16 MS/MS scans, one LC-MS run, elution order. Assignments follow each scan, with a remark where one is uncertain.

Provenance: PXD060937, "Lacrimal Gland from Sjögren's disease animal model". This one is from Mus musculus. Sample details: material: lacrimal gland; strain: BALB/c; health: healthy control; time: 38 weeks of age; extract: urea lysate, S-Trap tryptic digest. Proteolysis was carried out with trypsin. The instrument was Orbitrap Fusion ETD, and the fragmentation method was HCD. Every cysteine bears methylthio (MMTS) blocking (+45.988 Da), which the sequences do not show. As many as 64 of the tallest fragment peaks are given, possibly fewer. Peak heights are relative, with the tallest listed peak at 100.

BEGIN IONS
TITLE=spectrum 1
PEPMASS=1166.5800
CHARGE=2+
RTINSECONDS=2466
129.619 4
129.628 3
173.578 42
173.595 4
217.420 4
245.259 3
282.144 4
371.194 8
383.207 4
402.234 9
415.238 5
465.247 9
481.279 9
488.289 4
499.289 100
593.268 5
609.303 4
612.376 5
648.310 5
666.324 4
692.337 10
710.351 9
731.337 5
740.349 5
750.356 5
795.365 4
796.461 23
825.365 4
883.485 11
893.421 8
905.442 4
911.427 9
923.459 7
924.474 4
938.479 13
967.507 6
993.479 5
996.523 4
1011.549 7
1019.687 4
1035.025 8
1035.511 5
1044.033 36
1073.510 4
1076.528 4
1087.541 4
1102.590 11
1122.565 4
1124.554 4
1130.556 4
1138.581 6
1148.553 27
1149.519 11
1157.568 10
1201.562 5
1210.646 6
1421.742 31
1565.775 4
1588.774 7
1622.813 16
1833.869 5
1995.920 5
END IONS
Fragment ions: 402.234 (y4), 499.289 (y5 +P), 612.376 (y6 +L), 796.461 (y8 +PS), 883.485 (y9 +S), 1011.549 (y11 +GA), 1210.646 (y14 +GAA), 1421.742 (y17 +PGG), 1565.775 (y19 +GS), 1622.813 (y20 +G), 938.479 (y23^2+ +PGV), 1044.033 (y26^2+ +PGG), 1087.541 (y27^2+ +S), 710.351 (b9), 911.427 (b12 +GGS), 1833.869 (b24), 481.279 (y5-H2O), 1035.025 (y26-H2O^2+), 1035.511 (y26-NH3^2+), 593.268 (b8-H2O), 692.337 (b9-H2O), 893.421 (b12-H2O), 1157.568 (prec-H2O^2+), 282.144 (internal PPS), 465.247 (internal PGGPGV)
Candidate: TGSPGGPGVGGSPGGGAAGASPSLPPSAK
Conf.: 90%
Chemical formula: C98H158N30O36
Matched intensity: 59%

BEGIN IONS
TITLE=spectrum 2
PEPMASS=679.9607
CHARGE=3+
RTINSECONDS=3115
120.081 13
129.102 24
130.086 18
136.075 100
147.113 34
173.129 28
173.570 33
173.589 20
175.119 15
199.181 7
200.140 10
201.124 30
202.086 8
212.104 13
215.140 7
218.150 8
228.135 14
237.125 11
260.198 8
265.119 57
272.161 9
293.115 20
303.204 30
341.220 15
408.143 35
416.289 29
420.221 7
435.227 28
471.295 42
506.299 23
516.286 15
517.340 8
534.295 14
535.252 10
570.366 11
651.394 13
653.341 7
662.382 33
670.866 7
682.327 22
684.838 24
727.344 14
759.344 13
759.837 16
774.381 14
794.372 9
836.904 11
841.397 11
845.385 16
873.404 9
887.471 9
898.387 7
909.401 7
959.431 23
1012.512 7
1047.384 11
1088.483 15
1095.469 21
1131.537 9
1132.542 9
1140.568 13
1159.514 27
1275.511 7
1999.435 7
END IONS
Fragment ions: 147.113 (y1 +K), 260.198 (y2 +I), 471.295 (y4 +PN), 570.366 (y5 +V), 684.838 (y12^2+), 759.344 (y13^2+ +C), 873.404 (y15^2+ +DI), 293.115 (b2 +YE), 408.143 (b3 +D), 129.102 (y1-H2O), 130.086 (y1-NH3), 841.397 (y15-CH4SO^2+), 265.119 (a2), 136.075 (Imm-Y)
Candidate: YEDICPSTHNM(ox)DVPNIK
Conf.: 99%
Chemical formula: C85H132N22O30S3
Matched intensity: 36%
Likely co-fragmented peptide: SLAENYFDSTGR/2 at m/z 680.31, with 175.119 (y1), 201.124 (b2), 272.161 (b3), 420.221 (y4), 535.252 (y5), 845.385 (y7), 959.431 (y8), 1159.514 (y10)

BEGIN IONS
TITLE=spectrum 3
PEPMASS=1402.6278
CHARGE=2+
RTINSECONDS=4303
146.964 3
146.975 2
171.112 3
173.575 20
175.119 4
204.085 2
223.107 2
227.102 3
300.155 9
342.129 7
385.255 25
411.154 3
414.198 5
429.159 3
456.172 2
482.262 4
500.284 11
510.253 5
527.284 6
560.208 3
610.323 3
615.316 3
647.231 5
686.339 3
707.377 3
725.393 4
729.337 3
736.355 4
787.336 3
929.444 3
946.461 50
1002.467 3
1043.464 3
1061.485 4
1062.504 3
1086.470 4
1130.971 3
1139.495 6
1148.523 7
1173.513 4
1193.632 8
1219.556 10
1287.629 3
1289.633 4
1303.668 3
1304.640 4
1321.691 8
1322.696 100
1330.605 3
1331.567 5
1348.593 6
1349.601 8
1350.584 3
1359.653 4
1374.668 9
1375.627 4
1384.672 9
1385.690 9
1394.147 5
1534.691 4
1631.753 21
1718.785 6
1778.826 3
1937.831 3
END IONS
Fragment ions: 175.119 (y1 +R), 385.255 (y3 +PI), 500.284 (y4 +D), 615.316 (y5 +D), 686.339 (y6 +A), 946.461 (y8 +PY), 1061.485 (y9 +D), 1148.523 (y10 +S), 1219.556 (y11 +A), 1348.593 (y12 +E), 1534.691 (y14 +SV), 1631.753 (y15 +P), 1718.785 (y16 +S), 1139.495 (y21^2+), 171.112 (b2 +IG), 300.155 (b3 +E), 527.284 (b5 +LN), 1086.470 (b10), 1173.513 (b11 +S), 929.444 (y8-NH3), 1043.464 (y9-H2O), 1330.605 (y12-H2O), 1331.567 (y12-NH3), 1130.971 (y21-NH3^2+), 510.253 (b5-NH3), 736.355 (b7-NH3), 1937.831 (b19-H2O), 227.102 (internal PE), 342.129 (internal PED), 414.198 (internal GELN), 429.159 (internal PEDS), 456.172 (internal NPED), 647.231 (internal PEDSMS), 1349.601 (y12 M+1)
Candidate: IGELNPEDSMSPSVEASDPYADDPIR
Conf.: 99%
Chemical formula: C118H182N30O47S
Matched intensity: 51%

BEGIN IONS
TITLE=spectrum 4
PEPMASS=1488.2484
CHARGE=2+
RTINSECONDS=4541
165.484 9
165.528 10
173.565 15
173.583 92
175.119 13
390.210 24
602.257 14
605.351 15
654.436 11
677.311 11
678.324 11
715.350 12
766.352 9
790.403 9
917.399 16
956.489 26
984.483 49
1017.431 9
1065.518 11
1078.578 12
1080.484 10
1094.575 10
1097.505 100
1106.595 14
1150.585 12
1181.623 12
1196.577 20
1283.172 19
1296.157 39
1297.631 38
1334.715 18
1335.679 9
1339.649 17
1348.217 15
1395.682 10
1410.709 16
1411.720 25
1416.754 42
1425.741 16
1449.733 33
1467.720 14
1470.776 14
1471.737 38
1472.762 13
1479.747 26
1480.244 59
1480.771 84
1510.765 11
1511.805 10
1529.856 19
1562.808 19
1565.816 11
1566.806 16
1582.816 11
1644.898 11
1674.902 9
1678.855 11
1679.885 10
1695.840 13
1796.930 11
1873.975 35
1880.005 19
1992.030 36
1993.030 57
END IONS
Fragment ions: 175.119 (y1 +R), 390.210 (y3 +SQ), 766.352 (y6 +FND), 1097.505 (y9 +PAY), 1196.577 (y10 +V), 1297.631 (y11 +T), 1410.709 (y12 +I), 1992.030 (y18), 677.311 (b6), 790.403 (b7 +L), 984.483 (b9 +GH), 1395.682 (b13), 1565.816 (b15 +AV), 602.257 (y5-NH3), 1080.484 (y9-NH3), 1562.808 (y14-H2O), 956.489 (a9), 1479.747 (prec-NH3^2+), 1411.720 (y12 M+1), 1480.244 (prec-NH3^2+ M+1), 1566.806 (b15 M+1), 1993.030 (y18 M+1)
Candidate: EIAEAYLGHPVTNAVITVPAYFNDSQR
Conf.: 90%
Chemical formula: C134H203N35O42
Matched intensity: 42%

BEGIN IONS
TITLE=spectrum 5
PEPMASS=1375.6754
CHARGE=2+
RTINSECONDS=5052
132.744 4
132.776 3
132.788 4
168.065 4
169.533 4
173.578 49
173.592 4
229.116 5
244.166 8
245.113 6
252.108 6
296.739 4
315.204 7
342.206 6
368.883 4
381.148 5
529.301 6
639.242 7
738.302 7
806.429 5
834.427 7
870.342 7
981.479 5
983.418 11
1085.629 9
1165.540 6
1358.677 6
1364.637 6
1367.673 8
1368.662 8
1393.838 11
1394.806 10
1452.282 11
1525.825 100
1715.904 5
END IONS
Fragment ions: 244.166 (y2 +PK), 315.204 (y3 +A), 529.301 (y5 +VD), 252.108 (b2 +NH), 381.148 (b3 +E), 639.242 (b5 +EE), 738.302 (b6 +V)
Candidate: NHEEEVQGLEAQIASSGLTVEVDAPK
Conf.: 90%
Chemical formula: C116H188N32O45
Matched intensity: 13%

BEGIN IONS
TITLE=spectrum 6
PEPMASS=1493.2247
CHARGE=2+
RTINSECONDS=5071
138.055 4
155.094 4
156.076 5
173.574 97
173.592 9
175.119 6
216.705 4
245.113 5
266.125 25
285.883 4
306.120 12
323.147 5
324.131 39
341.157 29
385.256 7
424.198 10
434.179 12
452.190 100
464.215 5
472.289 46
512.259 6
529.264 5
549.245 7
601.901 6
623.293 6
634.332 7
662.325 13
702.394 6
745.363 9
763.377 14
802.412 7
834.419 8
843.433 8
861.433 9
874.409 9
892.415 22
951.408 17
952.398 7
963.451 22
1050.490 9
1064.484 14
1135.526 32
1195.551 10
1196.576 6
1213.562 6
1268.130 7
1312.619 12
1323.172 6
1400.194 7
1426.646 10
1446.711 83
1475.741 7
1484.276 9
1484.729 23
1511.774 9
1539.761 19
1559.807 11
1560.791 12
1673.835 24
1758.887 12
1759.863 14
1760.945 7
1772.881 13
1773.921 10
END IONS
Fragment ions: 175.119 (y1 +R), 385.256 (y3 +PL), 472.289 (y4 +S), 802.412 (y7 +NTD), 951.408 (y8 +C), 1064.484 (y9 +L), 1135.526 (y10 +A), 1446.711 (y13 +PTI), 1559.807 (y14 +L), 1673.835 (y15 +N), 1772.881 (y16 +V), 1400.194 (y25^2+), 324.131 (b3 +ADH), 452.190 (b4 +Q), 549.245 (b5 +P), 662.325 (b6 +L), 763.377 (b7 +T), 892.415 (b8 +E), 963.451 (b9 +A), 1050.490 (b10 +S), 1213.562 (b11 +Y), 1312.619 (b12 +V), 1426.646 (b13 +N), 1539.761 (b14 +L), 1323.172 (y24-NH3^2+), 306.120 (b3-H2O), 434.179 (b4-H2O), 745.363 (b7-H2O), 874.409 (b8-H2O), 1195.551 (b11-H2O), 634.332 (a6), 1484.729 (prec-NH3^2+), 266.125 (internal HQ), 464.215 (internal SYVN)
Candidate: ADHQPLTEASYVNLPTIALCNTDSPLR
Conf.: 99%
Chemical formula: C128H205N35O43S2
Matched intensity: 67%

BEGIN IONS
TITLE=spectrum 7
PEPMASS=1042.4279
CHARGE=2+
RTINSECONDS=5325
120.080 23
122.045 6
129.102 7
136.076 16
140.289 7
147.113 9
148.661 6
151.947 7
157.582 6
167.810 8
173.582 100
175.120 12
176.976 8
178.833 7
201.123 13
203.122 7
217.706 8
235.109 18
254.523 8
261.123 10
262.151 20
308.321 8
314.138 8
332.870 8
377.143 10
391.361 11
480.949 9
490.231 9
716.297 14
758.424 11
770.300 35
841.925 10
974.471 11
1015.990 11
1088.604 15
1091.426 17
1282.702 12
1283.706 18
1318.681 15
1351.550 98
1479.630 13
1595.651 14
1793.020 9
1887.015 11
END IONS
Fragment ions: 175.120 (y1 +R), 262.151 (y2 +S), 770.300 (y6), 1091.426 (y9 +GYT), 1351.550 (y11 +PY), 377.143 (b3 +DFN), 490.231 (b4 +L), 716.297 (b7-NH3), 235.109 (a2), 261.123 (internal PY), 120.080 (Imm-F), 136.076 (Imm-Y)
Candidate: DFNLDGAPYGYTPFCDSR
Conf.: 90%
Chemical formula: C92H126N22O30S2
Matched intensity: 41%

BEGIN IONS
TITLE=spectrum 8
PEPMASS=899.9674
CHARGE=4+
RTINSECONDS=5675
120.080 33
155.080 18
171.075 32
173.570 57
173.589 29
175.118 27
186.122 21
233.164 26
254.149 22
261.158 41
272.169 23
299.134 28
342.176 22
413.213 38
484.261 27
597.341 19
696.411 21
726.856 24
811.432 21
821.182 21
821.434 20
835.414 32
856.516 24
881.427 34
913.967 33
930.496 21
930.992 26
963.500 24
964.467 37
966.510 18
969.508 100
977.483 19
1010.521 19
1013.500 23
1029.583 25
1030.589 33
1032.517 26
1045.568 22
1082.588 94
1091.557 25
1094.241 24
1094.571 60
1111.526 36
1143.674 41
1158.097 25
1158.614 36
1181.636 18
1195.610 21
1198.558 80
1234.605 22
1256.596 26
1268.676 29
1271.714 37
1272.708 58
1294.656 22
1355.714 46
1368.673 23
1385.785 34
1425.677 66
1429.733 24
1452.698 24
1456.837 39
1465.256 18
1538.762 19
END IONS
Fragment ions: 175.118 (y1 +R), 484.261 (y4 +HAT), 597.341 (y5 +I), 696.411 (y6 +V), 811.432 (y7 +D), 969.508 (y9 +AS), 1082.588 (y10 +L), 1181.636 (y11 +V), 1268.676 (y12 +S), 1355.714 (y13 +S), 1158.097 (y21^2+), 1094.241 (y31^3+), 881.427 (y8-NH3), 171.075 (b2-H2O), 299.134 (b3-H2O), 254.149 (internal PGV), 120.080 (Imm-F), 1094.571 (y31^3+ M+1)
Candidate: STQPGVVASQVLDLRDEEFAVSSVLASDVIHATR
Conf.: 90%
Chemical formula: C155H254N44O54
Matched intensity: 33%

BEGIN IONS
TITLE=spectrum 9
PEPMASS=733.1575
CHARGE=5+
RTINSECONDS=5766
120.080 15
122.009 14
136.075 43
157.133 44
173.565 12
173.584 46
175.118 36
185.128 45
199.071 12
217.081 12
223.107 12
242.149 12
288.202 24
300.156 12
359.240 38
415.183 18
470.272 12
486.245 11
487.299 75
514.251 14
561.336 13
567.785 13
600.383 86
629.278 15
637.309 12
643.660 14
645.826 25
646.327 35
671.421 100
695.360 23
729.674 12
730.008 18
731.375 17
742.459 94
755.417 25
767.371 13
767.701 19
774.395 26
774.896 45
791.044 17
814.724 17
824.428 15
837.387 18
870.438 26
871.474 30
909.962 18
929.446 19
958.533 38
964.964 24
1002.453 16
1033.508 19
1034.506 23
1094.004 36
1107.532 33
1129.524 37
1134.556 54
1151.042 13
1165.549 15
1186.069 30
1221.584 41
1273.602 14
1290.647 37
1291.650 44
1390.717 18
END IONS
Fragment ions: 175.118 (y1 +R), 288.202 (y2 +I), 359.240 (y3 +A), 487.299 (y4 +Q), 600.383 (y5 +L), 671.421 (y6 +A), 742.459 (y7 +A), 958.533 (y9 +SE), 1107.532 (y10 +C), 1291.650 (y12 +AL), 646.327 (y12^2+), 185.128 (b2 +LA), 300.156 (b3 +D), 415.183 (b4 +D), 514.251 (b5 +V), 629.278 (b6 +D), 1094.004 (b21^2+), 729.674 (b21^3+), 767.371 (b22^3+ +L), 1186.069 (b23^2+ +A), 791.044 (b23^3+), 1221.584 (b24^2+ +A), 814.724 (b24^3+), 470.272 (y4-NH3), 157.133 (a2), 199.071 (internal SE-H2O), 217.081 (internal SE), 242.149 (internal LQ), 730.008 (b21^3+ M+1), 767.701 (b22^3+ M+1)
Candidate: LADDVDLEQVANETHGHVGADLAALCSEAALQAIR
Conf.: 99%
Chemical formula: C153H249N45O55S2
Matched intensity: 57%

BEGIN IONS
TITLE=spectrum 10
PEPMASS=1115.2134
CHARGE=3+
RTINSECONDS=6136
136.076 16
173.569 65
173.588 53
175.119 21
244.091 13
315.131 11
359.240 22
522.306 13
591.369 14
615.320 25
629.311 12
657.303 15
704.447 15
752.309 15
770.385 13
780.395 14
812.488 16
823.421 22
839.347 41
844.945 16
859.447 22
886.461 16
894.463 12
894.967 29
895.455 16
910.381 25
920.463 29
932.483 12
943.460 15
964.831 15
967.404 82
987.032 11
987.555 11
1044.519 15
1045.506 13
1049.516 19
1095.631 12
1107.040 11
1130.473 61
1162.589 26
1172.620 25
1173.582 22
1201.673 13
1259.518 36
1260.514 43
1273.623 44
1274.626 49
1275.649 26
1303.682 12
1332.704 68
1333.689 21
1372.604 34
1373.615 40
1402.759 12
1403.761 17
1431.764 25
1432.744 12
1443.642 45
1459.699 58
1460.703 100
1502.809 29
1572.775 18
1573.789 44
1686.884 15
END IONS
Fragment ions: 175.119 (y1 +R), 359.240 (y3 +IA), 752.309 (y6 +CED), 839.347 (y7 +S), 910.381 (y8 +A), 967.404 (y9 +G), 1130.473 (y10 +Y), 1259.518 (y11 +E), 1372.604 (y12 +L), 1443.642 (y13 +A), 591.369 (b6), 704.447 (b7 +L), 522.306 (b12^2+), 1172.620 (b13 +E), 1303.682 (b14 +M), 1402.759 (b15 +V), 823.421 (b17^2+ +NE), 894.463 (b19^2+ +AA), 315.131 (internal NEA), 136.076 (Imm-Y), 1260.514 (y11 M+1), 1373.615 (y12 M+1), 1403.761 (b15 M+1)
Candidate: VLGAHILGPGAGEMVNEAALALEYGASCEDIAR
Conf.: 90%
Chemical formula: C143H231N39O47S3
Matched intensity: 37%

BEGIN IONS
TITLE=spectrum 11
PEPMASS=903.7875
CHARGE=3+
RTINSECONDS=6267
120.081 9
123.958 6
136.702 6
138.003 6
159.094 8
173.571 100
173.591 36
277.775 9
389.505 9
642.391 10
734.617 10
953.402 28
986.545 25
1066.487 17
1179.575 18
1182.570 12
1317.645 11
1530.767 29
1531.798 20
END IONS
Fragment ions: 986.545 (y8), 953.402 (b9), 1066.487 (b10 +I), 1179.575 (b11 +I), 120.081 (Imm-F), 159.094 (Imm-W)
Candidate: HEPVGVCGQIIPWNFPLLMQAWK
Conf.: 60%

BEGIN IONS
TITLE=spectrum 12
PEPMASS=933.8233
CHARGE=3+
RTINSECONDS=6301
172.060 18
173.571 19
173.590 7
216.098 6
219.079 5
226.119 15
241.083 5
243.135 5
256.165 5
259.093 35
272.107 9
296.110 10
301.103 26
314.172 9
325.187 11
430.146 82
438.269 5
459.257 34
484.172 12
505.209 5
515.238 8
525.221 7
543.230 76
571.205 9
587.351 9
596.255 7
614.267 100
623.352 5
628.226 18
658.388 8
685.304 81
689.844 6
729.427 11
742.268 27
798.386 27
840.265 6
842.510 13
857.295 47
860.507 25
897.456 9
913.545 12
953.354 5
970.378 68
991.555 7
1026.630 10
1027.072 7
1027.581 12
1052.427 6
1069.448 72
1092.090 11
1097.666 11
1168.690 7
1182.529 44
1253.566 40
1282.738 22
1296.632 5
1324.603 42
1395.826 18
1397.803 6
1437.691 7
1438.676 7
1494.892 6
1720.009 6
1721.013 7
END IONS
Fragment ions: 459.257 (y4), 587.351 (y5 +K), 658.388 (y6 +A), 729.427 (y7 +A), 842.510 (y8 +L), 913.545 (y9 +A), 1026.630 (y10 +L), 1097.666 (y11 +A), 1168.690 (y12 +A), 1282.738 (y13 +N), 1395.826 (y14 +I), 1494.892 (y15 +V), 1720.009 (y17 +PQ), 860.507 (y17^2+), 991.555 (y19^2+ +LC), 1027.072 (y20^2+ +A), 219.079 (b2 +MS), 505.209 (b5 +ASQ), 272.107 (b3-H2O), 1027.581 (y20^2+ M+1), 1721.013 (y17 M+1)
Candidate: MSASQLEALCPQVINAALALAAKPQSK
Conf.: 99%
Chemical formula: C120H207N33O37S3
Matched intensity: 19%

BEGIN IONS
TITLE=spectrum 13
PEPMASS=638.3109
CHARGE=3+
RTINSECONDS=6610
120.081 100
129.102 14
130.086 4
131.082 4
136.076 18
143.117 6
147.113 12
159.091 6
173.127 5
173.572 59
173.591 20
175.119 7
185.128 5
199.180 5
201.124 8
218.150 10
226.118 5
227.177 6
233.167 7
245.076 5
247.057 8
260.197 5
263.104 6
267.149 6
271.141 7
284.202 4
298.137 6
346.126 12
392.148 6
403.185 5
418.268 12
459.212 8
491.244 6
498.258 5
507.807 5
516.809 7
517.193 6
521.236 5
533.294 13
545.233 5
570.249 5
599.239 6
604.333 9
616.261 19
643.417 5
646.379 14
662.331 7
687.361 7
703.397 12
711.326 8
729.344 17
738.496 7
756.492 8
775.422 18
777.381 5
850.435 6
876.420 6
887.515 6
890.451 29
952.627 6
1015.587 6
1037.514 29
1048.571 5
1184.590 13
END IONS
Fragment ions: 147.113 (y1 +K), 218.150 (y2 +A), 418.268 (y4 +SI), 533.294 (y5 +D), 267.149 (y5^2+), 646.379 (y6 +L), 775.422 (y7 +E), 890.451 (y8 +D), 1037.514 (y9 +F), 1184.590 (y10 +F), 271.141 (b3 +QAA), 517.193 (b5 +PC), 616.261 (b6 +V), 729.344 (b7 +L), 876.420 (b8 +F), 129.102 (y1-H2O), 130.086 (y1-NH3), 201.124 (y2-NH3), 599.239 (b6-NH3), 711.326 (b7-H2O), 185.128 (internal IA), 245.076 (internal DE), 247.057 (internal PC), 263.104 (internal FD), 346.126 (internal PCV), 392.148 (internal FDE), 459.212 (internal PCVL), 120.081 (Imm-F)
Candidate: QAAPCVLFFDELDSIAK
Conf.: 99%
Chemical formula: C86H133N19O26S2
Matched intensity: 58%

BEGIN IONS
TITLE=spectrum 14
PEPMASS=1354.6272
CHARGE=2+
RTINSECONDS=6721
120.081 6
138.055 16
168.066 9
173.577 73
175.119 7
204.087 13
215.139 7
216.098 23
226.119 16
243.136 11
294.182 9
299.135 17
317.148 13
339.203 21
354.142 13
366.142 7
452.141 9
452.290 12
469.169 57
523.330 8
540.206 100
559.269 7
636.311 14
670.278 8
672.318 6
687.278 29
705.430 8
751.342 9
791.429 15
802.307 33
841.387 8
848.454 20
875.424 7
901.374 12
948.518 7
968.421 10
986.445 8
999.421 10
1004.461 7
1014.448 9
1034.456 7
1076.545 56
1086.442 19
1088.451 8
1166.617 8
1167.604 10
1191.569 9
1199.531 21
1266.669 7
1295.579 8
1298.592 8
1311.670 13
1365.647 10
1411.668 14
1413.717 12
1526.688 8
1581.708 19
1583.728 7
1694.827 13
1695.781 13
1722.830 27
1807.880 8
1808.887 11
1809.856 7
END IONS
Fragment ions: 294.182 (y2 +FK), 791.429 (y7), 848.454 (y8 +G), 1076.545 (y10 +PM), 1191.569 (y11 +D), 1365.647 (y13 +SS), 1581.708 (y15 +TD), 1694.827 (y16 +I), 1807.880 (y17 +I), 354.142 (b3 +(pyro)-QNQ), 469.169 (b4 +D), 540.206 (b5 +A), 687.278 (b6 +F), 802.307 (b7 +D), 901.374 (b8 +V), 1014.448 (b9 +I), 452.141 (b4-NH3), 215.139 (internal IT), 226.119 (internal GPA), 120.081 (Imm-F), 1808.887 (y17 M+1)
Candidate: (pyro)-QNQDAFDVIITDSSDPMGPAESLFK
Conf.: 99%
Chemical formula: C118H178N28O43S
Matched intensity: 46%

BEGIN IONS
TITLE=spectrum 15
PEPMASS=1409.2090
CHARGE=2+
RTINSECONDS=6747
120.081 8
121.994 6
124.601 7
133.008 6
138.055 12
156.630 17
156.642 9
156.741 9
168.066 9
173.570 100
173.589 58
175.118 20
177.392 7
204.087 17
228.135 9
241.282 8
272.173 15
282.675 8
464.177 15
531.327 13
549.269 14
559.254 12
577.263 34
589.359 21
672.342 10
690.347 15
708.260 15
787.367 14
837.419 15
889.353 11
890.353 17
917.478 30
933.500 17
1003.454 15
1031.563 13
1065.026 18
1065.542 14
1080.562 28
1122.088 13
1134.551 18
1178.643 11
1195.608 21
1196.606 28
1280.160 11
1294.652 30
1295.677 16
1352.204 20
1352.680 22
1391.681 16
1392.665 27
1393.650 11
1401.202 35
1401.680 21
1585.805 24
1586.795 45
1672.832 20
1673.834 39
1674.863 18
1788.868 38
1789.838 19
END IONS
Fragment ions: 175.118 (y1 +R), 531.327 (y5), 933.500 (y9), 1080.562 (y10 +F), 1195.608 (y11 +D), 1294.652 (y12 +V), 1585.805 (y15 +PGH), 1672.832 (y16 +S), 464.177 (b5), 577.263 (b6 +L), 690.347 (b7 +I), 917.478 (b9 +NL), 559.254 (b6-H2O), 672.342 (b7-H2O), 787.367 (b8-NH3), 549.269 (a6), 120.081 (Imm-F), 1196.606 (y11 M+1), 1586.795 (y15 M+1), 1673.834 (y16 M+1)
Candidate: DGSGFLINLIDSPGHVDFSSEVTAALR
Conf.: 90%
Chemical formula: C124H193N33O42
Matched intensity: 37%

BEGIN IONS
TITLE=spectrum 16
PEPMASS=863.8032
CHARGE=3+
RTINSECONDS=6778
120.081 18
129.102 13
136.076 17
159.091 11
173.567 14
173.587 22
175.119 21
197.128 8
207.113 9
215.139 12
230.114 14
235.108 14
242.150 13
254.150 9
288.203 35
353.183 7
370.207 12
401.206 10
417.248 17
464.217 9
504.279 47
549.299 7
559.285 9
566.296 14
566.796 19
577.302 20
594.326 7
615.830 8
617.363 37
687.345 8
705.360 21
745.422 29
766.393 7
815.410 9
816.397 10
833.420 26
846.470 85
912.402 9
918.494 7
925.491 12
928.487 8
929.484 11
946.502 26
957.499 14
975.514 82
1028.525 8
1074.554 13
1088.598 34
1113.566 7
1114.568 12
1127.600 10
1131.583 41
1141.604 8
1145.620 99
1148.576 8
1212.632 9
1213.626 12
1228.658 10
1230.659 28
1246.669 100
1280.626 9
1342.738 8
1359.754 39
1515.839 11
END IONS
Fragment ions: 175.119 (y1 +R), 288.203 (y2 +L), 417.248 (y3 +E), 504.279 (y4 +S), 617.363 (y5 +L), 745.422 (y6 +Q), 846.470 (y7 +T), 975.514 (y8 +E), 1088.598 (y9 +L), 1145.620 (y10 +G), 1246.669 (y11 +T), 1359.754 (y12 +I), 1515.839 (y14 +GV), 235.108 (b2 +YA), 464.217 (b4 +TQ), 577.302 (b5 +L), 705.360 (b6 +Q), 833.420 (b7 +Q), 946.502 (b8 +I), 1074.554 (b9 +Q), 1131.583 (b10 +G), 1230.659 (b11 +V), 957.499 (y8-H2O), 1127.600 (y10-H2O), 1228.658 (y11-H2O), 559.285 (b5-H2O), 687.345 (b6-H2O), 815.410 (b7-H2O), 816.397 (b7-NH3), 928.487 (b8-H2O), 929.484 (b8-NH3), 1113.566 (b10-H2O), 1212.632 (b11-H2O), 1213.626 (b11-NH3), 207.113 (a2), 197.128 (internal IT-H2O), 215.139 (internal IT), 230.114 (internal TQ), 242.150 (internal QL), 370.207 (internal QLQ), 401.206 (internal TGLE), 136.076 (Imm-Y)
Candidate: YATQLQQIQGVITGLETQLSELR
Conf.: 99%
Chemical formula: C113H189N31O38
Matched intensity: 81%